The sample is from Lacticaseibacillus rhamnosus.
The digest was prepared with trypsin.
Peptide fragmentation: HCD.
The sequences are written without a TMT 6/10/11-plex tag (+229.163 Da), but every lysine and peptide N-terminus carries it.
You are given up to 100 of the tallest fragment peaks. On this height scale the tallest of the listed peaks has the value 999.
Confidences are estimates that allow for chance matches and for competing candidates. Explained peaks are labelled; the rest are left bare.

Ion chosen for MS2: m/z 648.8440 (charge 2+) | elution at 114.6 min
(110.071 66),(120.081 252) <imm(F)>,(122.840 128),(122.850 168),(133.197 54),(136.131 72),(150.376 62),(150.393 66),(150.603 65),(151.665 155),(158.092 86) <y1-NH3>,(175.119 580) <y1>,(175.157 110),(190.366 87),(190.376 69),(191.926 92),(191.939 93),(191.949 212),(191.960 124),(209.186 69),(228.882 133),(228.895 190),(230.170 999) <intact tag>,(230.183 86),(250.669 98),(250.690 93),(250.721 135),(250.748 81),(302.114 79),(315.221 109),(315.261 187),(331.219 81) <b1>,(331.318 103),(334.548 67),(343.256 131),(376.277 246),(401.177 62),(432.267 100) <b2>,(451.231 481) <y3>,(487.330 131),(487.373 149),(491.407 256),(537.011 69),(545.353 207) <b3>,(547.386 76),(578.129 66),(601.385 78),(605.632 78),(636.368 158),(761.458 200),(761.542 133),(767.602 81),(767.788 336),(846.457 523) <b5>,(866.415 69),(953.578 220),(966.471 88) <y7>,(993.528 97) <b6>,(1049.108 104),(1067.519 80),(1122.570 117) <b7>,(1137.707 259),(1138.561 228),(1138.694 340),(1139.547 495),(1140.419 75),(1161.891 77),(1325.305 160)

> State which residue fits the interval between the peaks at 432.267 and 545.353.
The residue matching the gap of 113.086 is leucine or isoleucine (L/I), residue mass 113.084.

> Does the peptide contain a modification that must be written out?
No modifications to list.

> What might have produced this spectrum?
TTLWDFER (almost certain, 99%)

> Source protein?
Hemolysin (BWR10_10640, A0AAX0JZF3), residues 375 to 382 (not unique: other genes encoding it, 2).